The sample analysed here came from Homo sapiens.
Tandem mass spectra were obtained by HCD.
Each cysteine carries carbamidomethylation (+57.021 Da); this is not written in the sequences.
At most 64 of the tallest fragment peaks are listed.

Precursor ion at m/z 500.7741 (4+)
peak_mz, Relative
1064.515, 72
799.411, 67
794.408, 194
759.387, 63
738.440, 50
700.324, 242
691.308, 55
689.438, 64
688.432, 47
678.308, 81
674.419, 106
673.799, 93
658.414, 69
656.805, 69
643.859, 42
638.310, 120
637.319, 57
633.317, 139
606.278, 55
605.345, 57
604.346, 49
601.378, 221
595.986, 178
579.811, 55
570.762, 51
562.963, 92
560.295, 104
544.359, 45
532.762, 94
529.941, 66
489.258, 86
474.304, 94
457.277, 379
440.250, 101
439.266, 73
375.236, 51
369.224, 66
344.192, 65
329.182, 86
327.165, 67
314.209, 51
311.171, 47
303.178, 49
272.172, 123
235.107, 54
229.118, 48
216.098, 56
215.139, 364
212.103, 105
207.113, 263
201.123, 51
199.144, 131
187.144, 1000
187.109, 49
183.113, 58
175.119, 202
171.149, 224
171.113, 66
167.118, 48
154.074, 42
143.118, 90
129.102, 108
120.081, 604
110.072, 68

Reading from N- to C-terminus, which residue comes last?
The residue is arginine (R).

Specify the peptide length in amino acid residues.
A total of 19 residues.

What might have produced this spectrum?
TLVVADDKMAAFHGAGLKR
Probability correct: 99%

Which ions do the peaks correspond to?
187.144 -> a2, 120.081 -> F immonium, 215.139 -> b2, 171.149 -> internal VV-28, 601.378 -> y6, 175.119 -> y1, 794.408 -> y15(2+), 595.986 -> y17(3+), 199.144 -> internal VV, 562.963 -> y16(3+), 143.118 -> internal VA-28, 110.072 -> H immonium, 529.941 -> y15(3+), 171.113 -> internal VA, 579.811 -> y11(2+), 314.209 -> b3, 738.440 -> y7, 544.359 -> y5, 643.859 -> y12(2+)

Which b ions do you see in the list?
b2 and b3.

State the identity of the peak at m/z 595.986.
The peak at m/z 595.986 belongs to y17(3+), i.e. the last 17 residues (VVADDKMAAFHGAGLKR), charge 3+.